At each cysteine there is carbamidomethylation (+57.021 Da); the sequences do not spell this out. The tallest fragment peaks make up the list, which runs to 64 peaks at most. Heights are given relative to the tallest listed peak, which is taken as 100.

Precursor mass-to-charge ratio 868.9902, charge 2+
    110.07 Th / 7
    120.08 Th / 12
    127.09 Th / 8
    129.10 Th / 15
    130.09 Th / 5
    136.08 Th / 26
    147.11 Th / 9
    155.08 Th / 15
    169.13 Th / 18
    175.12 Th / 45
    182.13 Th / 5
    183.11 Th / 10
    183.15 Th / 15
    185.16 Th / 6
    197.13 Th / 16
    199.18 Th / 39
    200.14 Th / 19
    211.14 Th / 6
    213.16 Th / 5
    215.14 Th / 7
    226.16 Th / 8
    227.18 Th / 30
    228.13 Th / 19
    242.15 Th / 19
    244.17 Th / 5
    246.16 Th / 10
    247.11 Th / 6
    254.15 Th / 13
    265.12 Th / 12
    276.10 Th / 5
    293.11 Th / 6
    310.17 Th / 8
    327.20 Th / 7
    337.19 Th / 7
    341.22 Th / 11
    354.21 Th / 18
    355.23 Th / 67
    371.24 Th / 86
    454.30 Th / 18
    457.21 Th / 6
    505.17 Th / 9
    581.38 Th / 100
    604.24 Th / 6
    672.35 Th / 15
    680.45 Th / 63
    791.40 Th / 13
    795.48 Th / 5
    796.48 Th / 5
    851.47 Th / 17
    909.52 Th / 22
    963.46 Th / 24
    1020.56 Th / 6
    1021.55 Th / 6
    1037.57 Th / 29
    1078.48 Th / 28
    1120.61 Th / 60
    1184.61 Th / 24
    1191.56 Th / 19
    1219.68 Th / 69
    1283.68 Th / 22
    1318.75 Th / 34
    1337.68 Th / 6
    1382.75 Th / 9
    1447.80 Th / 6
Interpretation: LLQVVM(+15.99)QNDVPIPVR (prob. 0.99)
Mods: oxidation on M6
Molecular formula: C77H133N21O22S
Explained intensity: 72%
Backbone bonds with an ion: 11 of 14
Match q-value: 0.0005
Peptide ends: one end was not made by the enzyme
Residues the ladder does not order: P11-I12, P13-V14
Peak annotations:
    110.07 Th / 7 unassigned
    120.08 Th / 12 unassigned
    127.09 Th / 8 unassigned
    129.10 Th / 15 unassigned
    130.09 Th / 5 unassigned
    136.08 Th / 26 unassigned
    147.11 Th / 9 unassigned
    155.08 Th / 15 unassigned
    169.13 Th / 18 int(VP-CO)
    175.12 Th / 45 y1
    182.13 Th / 5 unassigned
    183.11 Th / 10 unassigned
    183.15 Th / 15 int(PI-CO)
    185.16 Th / 6 unassigned
    197.13 Th / 16 int(VP)
    199.18 Th / 39 a2
    200.14 Th / 19 int(QV-CO)
    211.14 Th / 6 int(PI)
    213.16 Th / 5 unassigned
    215.14 Th / 7 unassigned
    226.16 Th / 8 unassigned
    227.18 Th / 30 b2
    228.13 Th / 19 int(QV)
    242.15 Th / 19 int(LQ)
    244.17 Th / 5 unassigned
    246.16 Th / 10 unassigned
    247.11 Th / 6 int(VM(+15.99))
    254.15 Th / 13 unassigned
    265.12 Th / 12 unassigned
    276.10 Th / 5 int(M(+15.99)Q)
    293.11 Th / 6 unassigned
    310.17 Th / 8 unassigned
    327.20 Th / 7 int(QVV)
    337.19 Th / 7 unassigned
    341.22 Th / 11 int(LQV)
    354.21 Th / 18 y3-NH3
    355.23 Th / 67 b3
    371.24 Th / 86 y3
    454.30 Th / 18 b4
    457.21 Th / 6 unassigned
    505.17 Th / 9 int(M(+15.99)QND)
    581.38 Th / 100 y5
    604.24 Th / 6 unassigned
    672.35 Th / 15 unassigned
    680.45 Th / 63 y6
    791.40 Th / 13 unassigned
    795.48 Th / 5 y7
    796.48 Th / 5 unassigned
    851.47 Th / 17 unassigned
    909.52 Th / 22 y8
    963.46 Th / 24 unassigned
    1020.56 Th / 6 y9-NH3
    1021.55 Th / 6 unassigned
    1037.57 Th / 29 y9
    1078.48 Th / 28 unassigned
    1120.61 Th / 60 y10-CH4SO
    1184.61 Th / 24 y10
    1191.56 Th / 19 unassigned
    1219.68 Th / 69 y11-CH4SO
    1283.68 Th / 22 y11
    1318.75 Th / 34 y12-CH4SO
    1337.68 Th / 6 unassigned
    1382.75 Th / 9 y12
    1447.80 Th / 6 unassigned

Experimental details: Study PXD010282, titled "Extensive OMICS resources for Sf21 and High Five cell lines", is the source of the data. Organisms in this study: Spodoptera frugiperda and Trichoplusia ni. Experimental condition: strain: Sf21; material: cells; extract: tryptic peptides, high pH reversed-phase prefractionated; method: MaxQuant Andromeda peak list, HCD FTMS. Protease: trypsin. Multiply charged fragments may be listed at their singly charged m/z, since the data were charge-deconvoluted.